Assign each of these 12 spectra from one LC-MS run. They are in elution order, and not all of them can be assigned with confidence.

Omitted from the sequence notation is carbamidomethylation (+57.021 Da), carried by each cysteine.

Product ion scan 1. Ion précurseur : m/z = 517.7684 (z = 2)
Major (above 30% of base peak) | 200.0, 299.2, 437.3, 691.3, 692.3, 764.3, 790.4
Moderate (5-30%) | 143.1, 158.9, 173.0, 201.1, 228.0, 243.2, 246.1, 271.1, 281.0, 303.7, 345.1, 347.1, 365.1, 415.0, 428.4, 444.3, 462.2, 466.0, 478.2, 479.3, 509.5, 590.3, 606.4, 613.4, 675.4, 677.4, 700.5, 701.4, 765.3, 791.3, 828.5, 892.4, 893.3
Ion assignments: b2+ = 143.1, b3+ = 200.0, b4+ = 271.1, y5++ = 303.7, y3-H2O+ = 347.1, y3+ = 365.1, y4+ = 478.2, y5+ = 606.4, y6+ = 677.4, y7+ = 764.3, y7+ isotope = 765.3, y9+ = 892.4, y9+ isotope = 893.3
Top candidate: AAGASAQLM[+15.9949]AK
Probability correct: 99%
Calculated monoisotopic mass: 1033.5226 Da
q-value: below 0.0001
Protein match: Large ribosomal subunit protein uL2 (rplB, D6GQ69)
Location: 157-167
Observed mass: 1033.522 Da

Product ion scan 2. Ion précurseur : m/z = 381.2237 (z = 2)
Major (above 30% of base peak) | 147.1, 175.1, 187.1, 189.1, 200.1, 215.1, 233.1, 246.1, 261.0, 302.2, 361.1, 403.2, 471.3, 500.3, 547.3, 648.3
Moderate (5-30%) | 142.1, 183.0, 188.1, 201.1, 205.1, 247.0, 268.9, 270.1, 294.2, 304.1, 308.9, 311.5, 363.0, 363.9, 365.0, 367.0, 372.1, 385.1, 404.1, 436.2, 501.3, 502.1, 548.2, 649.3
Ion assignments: y1+ = 147.1, a2+ = 187.1, b2+ = 215.1, y2+ = 246.1, b3+ = 302.2, y3+ = 361.1, parent-H2O++ = 372.1, y5+ = 547.3, y5+ isotope = 548.2, y6+ = 648.3, y6+ isotope = 649.3
Top candidate: ITSVDVK
Probability correct: 99%
Calculated monoisotopic mass: 760.4331 Da
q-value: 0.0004
Protein match: histidine kinase (HMPREF0389_00384, D6GS28)
Location: 121-127
Observed mass: 760.433 Da

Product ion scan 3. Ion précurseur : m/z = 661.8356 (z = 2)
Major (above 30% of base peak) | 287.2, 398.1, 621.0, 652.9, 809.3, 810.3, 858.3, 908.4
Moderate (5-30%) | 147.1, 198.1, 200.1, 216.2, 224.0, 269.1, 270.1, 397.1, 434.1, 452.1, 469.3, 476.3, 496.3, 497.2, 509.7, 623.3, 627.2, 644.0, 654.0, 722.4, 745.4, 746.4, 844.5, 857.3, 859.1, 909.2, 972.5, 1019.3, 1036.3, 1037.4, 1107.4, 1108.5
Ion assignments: y1+ = 147.1, b2-H2O+ = 198.1, b2+ = 216.2, b3-H2O+ = 269.1, b3+ = 287.2, b4-H2O+ = 397.1, b4-NH3+ = 398.1, y4+ = 476.3, b5-H2O+ = 496.3, y5+ = 623.3, parent-H2O++ = 652.9, y6+ = 722.4, y7+ = 809.3, y7+ isotope = 810.3, y8+ = 908.4, y8+ isotope = 909.2, y9+ = 1036.3, y9+ isotope = 1037.4, y10+ = 1107.4, y10+ isotope = 1108.5
Top candidate: QSAQVSVM[+15.9949]SLEK
Probability correct: 99%
Calculated monoisotopic mass: 1321.6548 Da
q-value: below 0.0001
Protein match: Lipopolysaccharide assembly protein A domain-containing protein (HMPREF0389_00142, D6GRD7)
Location: 78-89
Observed mass: 1321.657 Da

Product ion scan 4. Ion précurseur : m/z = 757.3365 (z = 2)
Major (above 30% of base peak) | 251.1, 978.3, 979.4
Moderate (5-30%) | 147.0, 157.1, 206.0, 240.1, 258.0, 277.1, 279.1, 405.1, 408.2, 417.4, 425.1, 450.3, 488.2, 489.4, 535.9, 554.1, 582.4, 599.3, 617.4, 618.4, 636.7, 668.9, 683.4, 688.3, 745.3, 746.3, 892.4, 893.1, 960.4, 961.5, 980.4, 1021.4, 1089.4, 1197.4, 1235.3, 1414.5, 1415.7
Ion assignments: y1+ = 147.0, a2+ = 251.1, y2-H2O+ = 258.0, b2+ = 279.1, y3-H2O+ = 405.1, b3+ = 408.2, b4+ = 535.9, y9-H2O+ = 960.4, y9+ = 978.3, y9+ isotope = 979.4, y10-NH3+ = 1089.4, y11+ = 1235.3
Top candidate: MFEQPNGTDAFEK
Probability correct: 90%
Calculated monoisotopic mass: 1512.6555 Da
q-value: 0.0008
Protein match: Peptidase M16 inactive domain protein (HMPREF0389_00299, D6GRU3)
Location: 74-86
Observed mass: 1512.658 Da

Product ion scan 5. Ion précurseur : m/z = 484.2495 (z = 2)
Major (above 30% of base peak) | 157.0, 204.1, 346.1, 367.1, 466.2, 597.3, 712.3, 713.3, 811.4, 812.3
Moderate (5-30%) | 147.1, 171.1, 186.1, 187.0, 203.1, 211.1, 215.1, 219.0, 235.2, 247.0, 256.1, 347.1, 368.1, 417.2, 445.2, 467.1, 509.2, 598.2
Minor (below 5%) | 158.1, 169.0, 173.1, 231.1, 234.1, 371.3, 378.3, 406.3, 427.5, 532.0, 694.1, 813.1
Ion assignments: y1+ = 147.1, b2+ = 157.0, y2-H2O+ = 186.1, y2-NH3+ = 187.0, y2+ = 204.1, b3+ = 256.1, y3+ = 367.1, y3+ isotope = 368.1, b4+ = 371.3, y7++ = 406.3, y4+ = 466.2, y4+ isotope = 467.1, y5+ = 597.3, y5+ isotope = 598.2, y6+ = 712.3, y6+ isotope = 713.3, y7+ = 811.4, y7+ isotope = 812.3
Top candidate: GVVDMVYGK
Probability correct: 99%
Calculated monoisotopic mass: 966.4845 Da
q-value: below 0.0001
Protein match: R-phenyllactate dehydratase, medium subunit (fldB, D6GTN5)
Location: 29-37
Observed mass: 966.484 Da

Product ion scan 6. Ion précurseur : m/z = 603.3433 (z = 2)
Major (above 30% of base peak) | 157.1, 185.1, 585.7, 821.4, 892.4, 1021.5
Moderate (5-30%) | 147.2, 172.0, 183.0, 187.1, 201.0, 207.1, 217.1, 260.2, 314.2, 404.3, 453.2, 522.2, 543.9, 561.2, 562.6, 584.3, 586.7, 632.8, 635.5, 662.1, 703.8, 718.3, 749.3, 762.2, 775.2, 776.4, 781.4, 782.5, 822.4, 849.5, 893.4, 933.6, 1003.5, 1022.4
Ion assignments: y1+ = 147.2, a2+ = 157.1, b2+ = 185.1, y2+ = 260.2, b3+ = 314.2, y4+ = 522.2, y7+ = 821.4, y7+ isotope = 822.4, y8+ = 892.4, y8+ isotope = 893.4, y9-H2O+ = 1003.5, y9+ = 1021.5, y9+ isotope = 1022.4
Top candidate: ALEAGELYVLK
Probability correct: 99%
Calculated monoisotopic mass: 1204.6703 Da
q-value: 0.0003
Protein match: Copper amine oxidase domain protein (HMPREF0389_01546, D6GTV7)
Location: 417-427
Observed mass: 1204.672 Da

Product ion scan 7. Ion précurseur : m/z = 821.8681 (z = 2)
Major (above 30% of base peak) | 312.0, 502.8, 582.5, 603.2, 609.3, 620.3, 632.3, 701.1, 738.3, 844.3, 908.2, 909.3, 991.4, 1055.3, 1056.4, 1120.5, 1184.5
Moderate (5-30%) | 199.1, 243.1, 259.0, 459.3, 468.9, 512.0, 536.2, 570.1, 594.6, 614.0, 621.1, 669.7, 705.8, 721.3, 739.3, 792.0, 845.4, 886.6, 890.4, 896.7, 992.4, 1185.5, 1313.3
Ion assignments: b2-H2O+ = 199.1, b3-H2O+ = 312.0, b4+ = 459.3, y4+ = 536.2, b5-H2O+ = 570.1, y6-NH3+ = 721.3, y6+ = 738.3, y6+ isotope = 739.3, b7+ = 792.0, y8-H2O+ = 890.4, y8+ = 908.2, y8+ isotope = 909.3, y9+ = 1055.3, y9+ isotope = 1056.4, y10+ = 1184.5, y10+ isotope = 1185.5, y11+ = 1313.3
Top candidate: ESLEEFGLSDDM[+15.9949]VR
Probability correct: 99%
Calculated monoisotopic mass: 1641.7192 Da
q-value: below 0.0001
Protein match: homocysteine desulfhydrase (HMPREF0389_00696, D6GPS3)
Location: 365-378
Observed mass: 1641.722 Da

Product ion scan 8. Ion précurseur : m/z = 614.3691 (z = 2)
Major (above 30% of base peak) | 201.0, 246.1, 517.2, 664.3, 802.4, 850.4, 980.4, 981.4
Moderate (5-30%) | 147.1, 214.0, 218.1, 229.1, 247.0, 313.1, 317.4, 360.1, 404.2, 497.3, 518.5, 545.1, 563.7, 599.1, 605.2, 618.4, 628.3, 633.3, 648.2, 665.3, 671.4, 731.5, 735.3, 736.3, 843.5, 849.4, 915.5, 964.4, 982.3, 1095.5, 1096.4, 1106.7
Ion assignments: y1+ = 147.1, b3+ = 214.0, b4+ = 313.1, b6+ = 497.3, y4+ = 517.2, parent-H2O++ = 605.2, y5+ = 618.4, y6+ = 731.5, y7+ = 802.4, y8+ = 915.5
Top candidate: GGVVLAITQELK
Probability correct: 99%
Calculated monoisotopic mass: 1226.7234 Da
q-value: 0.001
Protein match: Signal recognition particle receptor FtsY (ftsY, D6GTV5)
Location: 388-399
Observed mass: 1226.724 Da

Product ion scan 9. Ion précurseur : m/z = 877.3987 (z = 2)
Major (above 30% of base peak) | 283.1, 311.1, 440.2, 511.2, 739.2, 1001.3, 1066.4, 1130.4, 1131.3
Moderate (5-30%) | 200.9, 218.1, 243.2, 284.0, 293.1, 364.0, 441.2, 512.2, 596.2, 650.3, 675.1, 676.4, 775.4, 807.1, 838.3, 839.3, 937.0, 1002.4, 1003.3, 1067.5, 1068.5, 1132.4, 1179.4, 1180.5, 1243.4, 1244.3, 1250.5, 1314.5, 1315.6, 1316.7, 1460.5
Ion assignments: y2-NH3+ = 200.9, y2+ = 218.1, a2+ = 283.1, b2-H2O+ = 293.1, b2+ = 311.1, b3+ = 440.2, b3+ isotope = 441.2, b4+ = 511.2, a5+ = 596.2, y6+ = 739.2, y7+ = 838.3, y8+ = 1001.3, y8+ isotope = 1002.4, y9+ = 1130.4, y9+ isotope = 1131.3, y10+ = 1243.4, y10+ isotope = 1244.3, y11+ = 1314.5, y11+ isotope = 1315.6
Top candidate: FYEAIEYVNM[+15.9949]EMAK
Probability correct: 60%
Other candidates: FYEAIEYVNMEM[+15.9949]AK (40%)
Protein match: Arginine biosynthesis bifunctional protein ArgJ (argJ, D6GTX8)
Location: 257-270
Observed mass: 1752.783 Da

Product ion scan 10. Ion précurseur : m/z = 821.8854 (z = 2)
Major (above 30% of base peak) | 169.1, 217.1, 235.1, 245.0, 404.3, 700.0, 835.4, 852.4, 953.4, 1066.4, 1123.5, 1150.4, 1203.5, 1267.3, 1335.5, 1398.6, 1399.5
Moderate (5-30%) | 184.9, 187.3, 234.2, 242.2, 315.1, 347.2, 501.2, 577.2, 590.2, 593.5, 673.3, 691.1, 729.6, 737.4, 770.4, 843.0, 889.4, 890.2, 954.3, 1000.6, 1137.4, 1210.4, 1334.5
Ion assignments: a2+ = 217.1, y2+ = 234.2, b2+ = 245.0, y3+ = 347.2, y4+ = 404.3, b6+ = 577.2, y5+ = 590.2, y13++ = 700.0, y6+ = 737.4, y7+ = 852.4, y8+ = 953.4, y8+ isotope = 954.3, y9+ = 1066.4, y10+ = 1123.5, y11+ = 1210.4, y12+ = 1267.3, y13+ = 1398.6
Top candidate: LMMGSGLTDM[+15.9949]WGISK
Probability correct: 99%
Calculated monoisotopic mass: 1641.7565 Da
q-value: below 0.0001
Protein match: Glutaconate CoA-transferase subunit A (gctA, D6GTN1)
Location: 124-138
Observed mass: 1641.756 Da

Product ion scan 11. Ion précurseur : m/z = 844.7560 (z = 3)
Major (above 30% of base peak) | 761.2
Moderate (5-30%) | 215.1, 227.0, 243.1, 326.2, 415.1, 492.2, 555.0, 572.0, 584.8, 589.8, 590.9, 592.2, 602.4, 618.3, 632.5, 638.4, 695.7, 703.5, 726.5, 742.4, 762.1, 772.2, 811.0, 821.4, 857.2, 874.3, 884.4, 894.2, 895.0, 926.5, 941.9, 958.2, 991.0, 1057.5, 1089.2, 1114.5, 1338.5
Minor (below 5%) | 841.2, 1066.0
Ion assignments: a2+ = 215.1, y2-NH3+ or b4++ = 227.0, b2+ = 243.1, y4+ = 492.2, y5-H2O+ = 602.4, y16+++ = 618.3, y19+++ = 726.5, y16++ = 926.5, y19++ = 1089.2, y11+ = 1338.5
Top candidate: EILPEVPM[+15.9949]VAVFDTAFHQTM[+15.9949]PK
Probability correct: 60%
Other candidates: anything else (40%)
Observed mass: 2531.246 Da

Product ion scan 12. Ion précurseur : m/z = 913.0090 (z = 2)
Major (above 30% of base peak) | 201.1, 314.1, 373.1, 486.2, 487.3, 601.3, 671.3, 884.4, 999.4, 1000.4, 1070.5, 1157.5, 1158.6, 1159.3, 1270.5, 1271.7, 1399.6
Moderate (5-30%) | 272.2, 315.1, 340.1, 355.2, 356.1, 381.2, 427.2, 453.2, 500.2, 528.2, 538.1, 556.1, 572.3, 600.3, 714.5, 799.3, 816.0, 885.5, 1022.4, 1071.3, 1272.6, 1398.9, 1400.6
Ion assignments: b2+ = 201.1, y2+ = 272.2, b3+ = 314.1, y3-H2O+ = 355.2, y3-NH3+ = 356.1, y3+ = 373.1, b4+ = 427.2, y4+ = 486.2, y9++ = 500.2, b5-NH3+ = 538.1, y5+ = 601.3, y6+ = 714.5, y8+ = 884.4, y8+ isotope = 885.5, y9+ = 999.4, y9+ isotope = 1000.4, y10+ = 1070.5, y10+ isotope = 1071.3, y11+ = 1157.5, y11+ isotope = 1158.6, y12+ = 1270.5, y12+ isotope = 1271.7
Top candidate: EALIQLSADGLLDITPR
Probability correct: 99%
Calculated monoisotopic mass: 1823.9993 Da
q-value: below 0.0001
Protein match: Transcriptional regulator, GntR family (HMPREF0389_01357, D6GTB9)
Location: 49-65
Observed mass: 1824.003 Da

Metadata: In terms of species, the sample is from Filifactor alocis. The sample: material: cells; medium: fastidious anaerobe agar; time: 3 days; extract: tryptic digest (PreOmics iST). Proteolytic enzyme: trypsin. These are HCD spectra acquired on Orbitrap Fusion. Expect fragment mass errors of up to 0.5 m/z.